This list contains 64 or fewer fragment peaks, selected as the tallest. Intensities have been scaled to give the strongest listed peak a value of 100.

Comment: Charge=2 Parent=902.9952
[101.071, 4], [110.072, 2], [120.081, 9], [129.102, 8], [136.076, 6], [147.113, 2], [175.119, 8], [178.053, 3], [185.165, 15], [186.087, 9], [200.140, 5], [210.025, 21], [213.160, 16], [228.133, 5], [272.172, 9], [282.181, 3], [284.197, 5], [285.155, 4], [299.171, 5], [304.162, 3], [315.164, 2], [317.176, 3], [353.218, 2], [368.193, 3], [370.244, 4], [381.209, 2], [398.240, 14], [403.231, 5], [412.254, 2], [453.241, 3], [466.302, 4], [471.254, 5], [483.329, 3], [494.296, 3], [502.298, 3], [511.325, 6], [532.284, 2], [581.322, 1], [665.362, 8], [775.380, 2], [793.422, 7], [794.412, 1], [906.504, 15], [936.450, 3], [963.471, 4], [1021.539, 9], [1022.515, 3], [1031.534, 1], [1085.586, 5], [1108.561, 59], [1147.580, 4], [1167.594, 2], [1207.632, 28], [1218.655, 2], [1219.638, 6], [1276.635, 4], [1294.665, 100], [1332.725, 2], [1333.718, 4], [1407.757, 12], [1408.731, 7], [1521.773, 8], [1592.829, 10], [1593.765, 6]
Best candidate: LVANISVSDLQYVVER
Estimated probability: 99%
Mods: none
Intensity explained: 72%
Backbone bonds with an ion: 14 of 15
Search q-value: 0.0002
Measured neutral mass: 1803.976 Da
Residues the ladder does not order: L1-V2
Annotated peaks:
y11: 1294.665
y9: 1108.561
y10: 1207.632
b2: 213.160
y7: 906.504
a2: 185.165
b4: 398.240
y12: 1407.757
y14: 1592.829
int AN: 186.087
y8: 1021.539
y5: 665.362
y1: 175.119
y6: 793.422
imm. Y: 136.076
b5: 511.325
int ANI: 299.171
y3: 403.231
int NI: 228.133
b3: 284.197
int NI-CO: 200.140
int VAN: 285.155
a4: 370.244
imm. Q: 101.071
y2: 304.162
a5: 483.329
y4: 502.298
b5-NH3: 494.296
b4-NH3: 381.209
int NIS: 315.164

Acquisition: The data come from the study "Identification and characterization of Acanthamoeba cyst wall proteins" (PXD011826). The material is from Acanthamoeba castellanii str. Neff. Cysts bead-beaten, cyst walls purified on Percoll gradient and membrane filtration, reduced, alkylated, trypsin or chymotrypsin digestion; C18 nanoUPLC, 2-40% ACN gradient 40 or 90 min, Q Exactive or Q Exactive HF, data-dependent. Recorded for this sample: strain: Neff; material: purified mature cyst walls. Digest: trypsin.